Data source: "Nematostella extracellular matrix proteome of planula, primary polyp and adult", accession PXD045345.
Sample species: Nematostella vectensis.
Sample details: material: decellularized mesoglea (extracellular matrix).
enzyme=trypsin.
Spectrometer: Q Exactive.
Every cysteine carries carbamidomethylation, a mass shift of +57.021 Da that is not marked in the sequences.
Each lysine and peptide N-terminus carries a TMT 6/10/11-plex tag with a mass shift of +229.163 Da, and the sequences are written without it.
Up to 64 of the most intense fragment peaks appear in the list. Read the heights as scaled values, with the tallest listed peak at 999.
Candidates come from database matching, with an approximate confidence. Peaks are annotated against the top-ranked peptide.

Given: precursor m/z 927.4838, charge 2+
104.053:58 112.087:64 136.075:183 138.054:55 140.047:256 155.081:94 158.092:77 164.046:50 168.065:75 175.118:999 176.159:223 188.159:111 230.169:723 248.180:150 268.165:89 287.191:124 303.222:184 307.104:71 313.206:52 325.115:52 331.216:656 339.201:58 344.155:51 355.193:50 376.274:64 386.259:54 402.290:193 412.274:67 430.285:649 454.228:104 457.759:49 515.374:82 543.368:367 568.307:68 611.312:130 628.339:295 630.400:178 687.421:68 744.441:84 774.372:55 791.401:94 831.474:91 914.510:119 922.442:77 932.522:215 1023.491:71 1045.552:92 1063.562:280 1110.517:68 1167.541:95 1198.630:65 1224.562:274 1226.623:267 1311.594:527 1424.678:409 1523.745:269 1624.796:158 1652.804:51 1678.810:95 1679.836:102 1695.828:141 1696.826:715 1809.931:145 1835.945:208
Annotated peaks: y1 +R 175.12; y6 628.34; y7 +Y 791.40; y8 +M 922.44; y9 +T 1023.49; y10 +S 1110.52; y11 +G 1167.54; y12 +G 1224.56; y13 +S 1311.59; y14 +L 1424.68; y15 +V 1523.75; b1 +T 331.22; b2 +V 430.29; b3 +L 543.37; b4 +S 630.40; b5 +G 687.42; b6 +G 744.44; b7 +S 831.47; b8 +T 932.52; b9 +M 1063.56; b10 +Y 1226.62; b15 1679.84; y1-NH3 158.09; y3-NH3 344.16; y6-NH3 611.31; y7-NH3 774.37; b2-H2O 412.27; b8-H2O 914.51; b9-H2O 1045.55; a1 303.22; a2 402.29; a3 515.37; a10 1198.63; int(PG) 155.08; int(PGI) 268.17; int(PGIA) 339.20; int(PGIAD) 454.23; imm M 104.05; imm R-NH3 112.09; imm Y 136.08; cleaved tag 230.17
Peptide candidates:
1) TVLSGGSTMYPGIADR - 99%
PTMs: only the fixed ones | Elemental formula: C77[13C]4H133N20[15N]O26S | Calculated monoisotopic mass: 1852.9556 Da | Mass error: -1.4 ppm | Bond coverage: 11 of 15 | Measured neutral mass: 1852.953 Da | Specificity: one end was not made by the enzyme | Order not shown by the fragments: P11-D15